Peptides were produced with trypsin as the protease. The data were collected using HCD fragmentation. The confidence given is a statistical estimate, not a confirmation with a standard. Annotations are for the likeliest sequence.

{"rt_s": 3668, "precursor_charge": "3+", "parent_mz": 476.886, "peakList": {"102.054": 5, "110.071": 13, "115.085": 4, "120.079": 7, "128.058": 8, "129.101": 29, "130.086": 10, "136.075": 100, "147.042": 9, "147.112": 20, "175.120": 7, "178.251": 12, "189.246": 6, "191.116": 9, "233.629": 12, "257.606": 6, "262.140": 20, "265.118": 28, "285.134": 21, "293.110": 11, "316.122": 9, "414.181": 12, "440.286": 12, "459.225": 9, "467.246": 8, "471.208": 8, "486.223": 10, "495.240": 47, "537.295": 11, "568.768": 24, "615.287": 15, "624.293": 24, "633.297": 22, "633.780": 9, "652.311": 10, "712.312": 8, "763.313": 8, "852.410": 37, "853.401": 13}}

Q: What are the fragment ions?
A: y1 (147.11); y2 (262.14); y4 (537.30); y7 (852.41); y8(2+) (495.24); y9(2+) (568.77); y10(2+) (633.30); b2 (293.11); b6 (763.31); y1-H2O (129.10); y1-NH3 (130.09); y8-H2O(2+) (486.22); y10-H2O(2+) (624.29); a2 (265.12); p-NH3(3+) (471.21); internal FH (285.13); internal EFH (414.18); immonium E (102.05); immonium H (110.07); immonium F (120.08); immonium Y (136.08)

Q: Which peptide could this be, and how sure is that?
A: YEFHGEEFKDK (high)